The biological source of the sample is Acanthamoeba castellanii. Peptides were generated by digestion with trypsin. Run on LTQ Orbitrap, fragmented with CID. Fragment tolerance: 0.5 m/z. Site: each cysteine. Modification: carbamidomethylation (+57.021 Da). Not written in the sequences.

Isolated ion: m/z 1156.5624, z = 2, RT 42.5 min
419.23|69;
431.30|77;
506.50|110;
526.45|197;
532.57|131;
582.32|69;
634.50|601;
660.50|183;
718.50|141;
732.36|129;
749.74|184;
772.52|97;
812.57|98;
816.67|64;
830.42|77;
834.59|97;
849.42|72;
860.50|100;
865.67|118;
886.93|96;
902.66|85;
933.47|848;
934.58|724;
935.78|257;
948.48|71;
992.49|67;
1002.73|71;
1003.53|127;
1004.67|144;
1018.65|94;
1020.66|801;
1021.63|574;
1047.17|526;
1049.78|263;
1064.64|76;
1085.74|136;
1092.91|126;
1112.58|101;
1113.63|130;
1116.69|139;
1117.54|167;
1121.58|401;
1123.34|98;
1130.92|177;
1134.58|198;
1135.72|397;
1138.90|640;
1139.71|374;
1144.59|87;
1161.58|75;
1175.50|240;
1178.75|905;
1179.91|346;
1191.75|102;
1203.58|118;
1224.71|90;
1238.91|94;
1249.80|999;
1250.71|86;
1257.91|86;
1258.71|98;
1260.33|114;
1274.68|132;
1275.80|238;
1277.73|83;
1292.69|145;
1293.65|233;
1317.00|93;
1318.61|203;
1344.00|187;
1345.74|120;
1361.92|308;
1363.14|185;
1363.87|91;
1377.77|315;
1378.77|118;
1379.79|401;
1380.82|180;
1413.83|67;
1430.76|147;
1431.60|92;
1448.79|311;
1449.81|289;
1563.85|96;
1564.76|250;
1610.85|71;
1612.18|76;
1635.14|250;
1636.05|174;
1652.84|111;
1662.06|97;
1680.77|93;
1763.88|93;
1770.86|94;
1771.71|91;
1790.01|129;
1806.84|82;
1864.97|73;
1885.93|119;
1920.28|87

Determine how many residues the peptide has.
Residues: 23.

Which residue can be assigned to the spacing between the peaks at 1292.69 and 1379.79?
Here the gap is 87.10, a match for serine (S) with its residue mass of 87.03.

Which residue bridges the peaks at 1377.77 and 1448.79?
Measured gap 71.02 versus residue mass 71.04: a match to alanine (A).

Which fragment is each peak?
431.30 -> b4-H2O, 506.50 -> y4, 634.50 -> y6, 660.50 -> b6-H2O, 732.36 -> b7-NH3 or y7-NH3, 749.74 -> y7 or b7, 933.47 -> y9, 1002.73 -> y10-H2O, 1003.53 -> y10-NH3, 1020.66 -> y10, 1021.63 -> y10+i, 1049.78 -> y21(2+), 1116.69 -> b11-H2O, 1121.58 -> y11, 1134.58 -> b11, 1161.58 -> y12-NH3, 1178.75 -> y12, 1179.91 -> y12+i, 1191.75 -> b12, 1249.80 -> y13, 1250.71 -> y13+i, 1274.68 -> b13-H2O, 1275.80 -> b13-NH3, 1292.69 -> b13, 1377.77 -> y14, 1378.77 -> y14+i, 1379.79 -> b14, 1380.82 -> b14+i, 1430.76 -> y15-H2O, 1431.60 -> y15-H2O+i, 1448.79 -> y15, 1449.81 -> y15+i, 1563.85 -> y16 or b16, 1635.14 -> y17, 1636.05 -> y17+i, 1790.01 -> b19-NH3, 1806.84 -> b19

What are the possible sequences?
LTYATQADAQAGTSPSDGALAFR
Est. probability: 99%
Could also be: none close

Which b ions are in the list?
b11, b12, b13, b14 and b19.